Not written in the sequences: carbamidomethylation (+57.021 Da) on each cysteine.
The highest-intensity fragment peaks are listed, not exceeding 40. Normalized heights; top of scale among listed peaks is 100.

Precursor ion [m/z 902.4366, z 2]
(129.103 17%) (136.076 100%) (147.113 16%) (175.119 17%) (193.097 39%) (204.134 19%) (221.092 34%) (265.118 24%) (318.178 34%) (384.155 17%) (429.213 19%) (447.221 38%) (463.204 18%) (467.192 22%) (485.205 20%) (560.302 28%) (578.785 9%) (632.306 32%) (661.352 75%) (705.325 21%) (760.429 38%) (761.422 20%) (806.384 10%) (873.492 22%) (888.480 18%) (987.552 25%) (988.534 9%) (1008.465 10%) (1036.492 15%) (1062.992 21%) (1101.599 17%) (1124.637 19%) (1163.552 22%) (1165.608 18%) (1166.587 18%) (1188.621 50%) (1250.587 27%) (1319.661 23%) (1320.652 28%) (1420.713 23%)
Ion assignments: y1 +K 147.11; y2 +G 204.13; y3 +N 318.18; y4 +E 447.22; y5 +L 560.30; y6 +T 661.35; y7 +V 760.43; y9 +NL 987.55; y10 +N 1101.60; y11 +S 1188.62; y12 +M 1319.66; y13 +T 1420.71; b2 +GY 221.09; b3 +Y 384.16; b4 +T 485.21; y1-H2O 129.10; y4-H2O 429.21; b4-H2O 467.19; a2 193.10; internal YT 265.12; imm. Y 136.08; y12 isotope 1320.65
Potential peptides: {"GYYTMSNNLVTLENGK": 0.99}
Molecular formula: C78H122N20O27S
Calculated monoisotopic mass: 1802.8509 Da
Error: +4.3 ppm
Bond coverage: 13 of 15
Organism: Homo sapiens
Precursor neutral mass: 1802.859 Da

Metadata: Taxonomy: Homo sapiens. Proteolytic enzyme: trypsin. The data were collected using HCD fragmentation.